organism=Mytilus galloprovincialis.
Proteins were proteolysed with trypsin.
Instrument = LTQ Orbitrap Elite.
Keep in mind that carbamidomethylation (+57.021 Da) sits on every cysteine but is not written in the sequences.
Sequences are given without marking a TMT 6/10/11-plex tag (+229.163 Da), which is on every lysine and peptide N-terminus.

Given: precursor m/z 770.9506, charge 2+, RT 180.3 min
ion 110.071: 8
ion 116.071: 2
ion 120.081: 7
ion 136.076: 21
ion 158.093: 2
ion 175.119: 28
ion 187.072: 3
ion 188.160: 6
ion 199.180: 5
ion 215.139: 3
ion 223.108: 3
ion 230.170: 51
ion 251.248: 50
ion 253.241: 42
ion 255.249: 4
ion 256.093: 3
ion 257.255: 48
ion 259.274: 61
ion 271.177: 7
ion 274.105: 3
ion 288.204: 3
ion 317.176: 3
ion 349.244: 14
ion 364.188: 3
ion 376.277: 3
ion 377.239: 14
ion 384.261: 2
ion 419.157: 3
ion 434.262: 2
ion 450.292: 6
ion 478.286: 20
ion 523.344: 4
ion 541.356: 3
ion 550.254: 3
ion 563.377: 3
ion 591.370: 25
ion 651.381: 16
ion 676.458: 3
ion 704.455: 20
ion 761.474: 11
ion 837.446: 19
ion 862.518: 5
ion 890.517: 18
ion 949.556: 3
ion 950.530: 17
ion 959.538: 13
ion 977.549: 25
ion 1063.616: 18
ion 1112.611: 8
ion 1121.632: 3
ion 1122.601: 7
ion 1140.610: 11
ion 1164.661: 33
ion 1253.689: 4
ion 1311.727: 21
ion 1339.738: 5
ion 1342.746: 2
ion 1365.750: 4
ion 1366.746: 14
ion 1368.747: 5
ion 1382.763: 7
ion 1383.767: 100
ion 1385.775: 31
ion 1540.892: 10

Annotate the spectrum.
- imm(F), 120.081
- imm(Y), 136.076
- y(1)-NH3, 158.093
- y(1), 175.119
- int(GE), 187.072
- int(TL), 215.139
- cleaved tag, 230.170
- int(GES-H2O), 256.093
- y(2)-NH3, 271.177
- int(GES), 274.105
- y(2), 288.204
- a(1), 349.244
- int(SYL), 364.188
- b(1), 377.239
- y(3)-NH3, 384.261
- a(2), 450.292
- b(2), 478.286
- a(3), 563.377
- b(3), 591.370
- y(5), 651.381
- a(4), 676.458
- b(4), 704.455
- b(5), 761.474
- y(7), 837.446
- a(6), 862.518
- b(6), 890.517
- a(7), 949.556
- y(8), 950.530
- b(7)-H2O, 959.538
- b(7), 977.549
- y(9), 1063.616
- a(8), 1112.611
- b(8)-H2O, 1122.601
- b(8), 1140.610
- y(10), 1164.661
- b(9), 1253.689
- precursor, 1540.892

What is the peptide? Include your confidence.
FTLIGESYLIR [high]

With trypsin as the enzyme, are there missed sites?
No, none.

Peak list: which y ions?
y1, y2, y5, y7, y8, y9 and y10.

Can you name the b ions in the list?
b1, b2, b3, b4, b5, b6, b7, b8 and b9.

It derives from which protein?
Zonadhesin (MGAL_10B036615, A0A8B6D481), residues 839 to 849; number of other genes with the same peptide: 5.